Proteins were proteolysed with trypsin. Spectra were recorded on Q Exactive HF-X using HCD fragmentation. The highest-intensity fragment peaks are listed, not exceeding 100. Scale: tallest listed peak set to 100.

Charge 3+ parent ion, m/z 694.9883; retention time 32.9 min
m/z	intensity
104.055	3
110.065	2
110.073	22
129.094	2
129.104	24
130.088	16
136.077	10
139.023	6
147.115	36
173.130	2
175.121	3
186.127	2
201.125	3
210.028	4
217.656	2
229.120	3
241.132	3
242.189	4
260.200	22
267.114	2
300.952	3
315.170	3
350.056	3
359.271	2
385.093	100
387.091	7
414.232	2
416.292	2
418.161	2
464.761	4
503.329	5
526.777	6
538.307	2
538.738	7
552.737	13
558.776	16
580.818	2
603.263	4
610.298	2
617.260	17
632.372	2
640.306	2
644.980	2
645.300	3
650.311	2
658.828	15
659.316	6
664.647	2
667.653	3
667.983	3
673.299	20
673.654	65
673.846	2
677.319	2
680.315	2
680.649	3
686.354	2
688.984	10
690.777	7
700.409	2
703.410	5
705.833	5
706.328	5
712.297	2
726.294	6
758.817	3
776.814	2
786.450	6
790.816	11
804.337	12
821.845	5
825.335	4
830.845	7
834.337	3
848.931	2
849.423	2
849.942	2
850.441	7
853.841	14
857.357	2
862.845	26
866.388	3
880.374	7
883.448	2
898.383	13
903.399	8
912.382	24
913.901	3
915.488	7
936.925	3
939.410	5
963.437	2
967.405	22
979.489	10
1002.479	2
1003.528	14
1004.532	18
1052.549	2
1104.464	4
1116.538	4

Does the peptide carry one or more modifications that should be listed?
Yep: oxidation on M11.

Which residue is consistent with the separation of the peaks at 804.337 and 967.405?
With a residue mass of 163.063, tyrosine (Y) matches the gap of 163.068.

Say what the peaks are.
- imm. M, 104.06
- imm. H, 110.07
- y1-H2O, 129.10
- y1-NH3, 130.09
- imm. Y, 136.08
- y1, 147.12
- b2-NH3, 241.13
- y2-H2O, 242.19
- y2, 260.20
- HE internal, 267.11
- y3, 359.27
- y4, 416.29
- y5, 503.33
- y10-CH4SO²⁺, 526.78
- b9²⁺, 552.74
- y10²⁺, 558.78
- b10²⁺, 617.26
- y6, 632.37
- y11²⁺, 640.31
- a6, 645.30
- b6, 673.30
- p-CH4SO³⁺, 673.65
- p-H2O³⁺, 688.98
- b11²⁺, 690.78
- y7, 703.41
- y12²⁺, 705.83
- y12²⁺ M+1, 706.33
- b12²⁺, 726.29
- y8-CH4SO, 786.45
- b13²⁺, 790.82
- b7, 804.34
- b14-H2O²⁺, 825.34
- b14²⁺, 834.34
- y8, 850.44
- b15-H2O²⁺, 853.84
- b15²⁺, 862.85
- b16²⁺, 912.38
- y9-CH4SO, 915.49
- a8, 939.41
- b8, 967.41
- y9, 979.49
- y10-CH4SO, 1052.55
- b9, 1104.46
- y10, 1116.54

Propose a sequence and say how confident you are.
TREGNDMYHEM[Oxidation]AESGVLK
Probability: 99%